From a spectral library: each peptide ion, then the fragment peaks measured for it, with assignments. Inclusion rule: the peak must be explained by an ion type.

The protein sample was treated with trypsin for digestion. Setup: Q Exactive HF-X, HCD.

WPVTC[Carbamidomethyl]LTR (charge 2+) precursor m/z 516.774
158.095 85 y1-NH3
159.094 575 immonium W
175.122 999 y1
256.147 82 a2
276.172 104 y2
383.212 72 b3
423.735 364 y7²⁺
508.263 91 parent-NH3²⁺
549.289 122 y4
650.338 557 y5
749.408 359 y6
846.462 832 y7
Confidence: secure, 99%

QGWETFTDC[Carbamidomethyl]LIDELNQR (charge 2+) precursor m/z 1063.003
120.083 147 immonium F
159.094 462 immonium W
168.079 144 b2-H2O
175.122 365 y1
186.090 190 b2
303.181 153 y2
316.133 178 internal WE
355.145 440 b3-NH3
372.170 473 b3
417.230 410 y3
483.204 152 b4-H2O
484.193 208 b4-NH3
501.213 245 b4
530.313 373 y4
585.244 193 b5-NH3
659.358 550 y5
774.384 990 y6
887.472 477 y7
1000.560 403 y8
1053.996 921 parent-H2O²⁺
1160.589 378 y9
1275.611 553 y10
1376.664 999 y11
1523.739 483 y12
1624.782 417 y13
1753.811 158 y14
Confidence: secure, 99%

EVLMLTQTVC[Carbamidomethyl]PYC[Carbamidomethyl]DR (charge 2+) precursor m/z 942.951
136.078 102 immonium Y
175.122 238 y1
201.126 253 a2
211.112 60 b2-H2O
217.140 124 internal LM-CO
229.122 623 b2
230.119 76 internal TQ
245.136 234 internal LM
290.150 89 y2
324.197 306 b3-H2O
342.208 952 b3
346.186 59 internal MLT
358.220 66 internal LML
445.255 113 a4
450.183 145 y3
455.238 164 b4-H2O
473.250 393 b4
558.344 77 a5
586.338 136 b5
669.376 124 b6-H2O
687.389 89 b6
710.303 899 y5
870.336 999 y6
898.483 100 b8-H2O
969.403 479 y7
1070.455 700 y8
1181.495 99 y9-NH3
1198.515 496 y9
1281.555 73 y10-H2O
1282.544 73 y10-NH3
1299.565 978 y10
1412.654 463 y11
1543.697 168 y12
Confidence: secure, 99%

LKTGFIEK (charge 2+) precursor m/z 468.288
102.057 136 immonium E
120.083 210 immonium F
129.104 999 y1-H2O
130.089 161 y1-NH3
147.115 266 y1
242.190 109 b2
258.148 76 y2-H2O
276.160 89 y2
306.150 82 internal TGF
389.242 51 y3
411.747 69 y7²⁺
459.287 56 parent-H2O²⁺
593.338 76 y5
676.381 53 y6-H2O
694.387 416 y6
Confidence: secure, 99%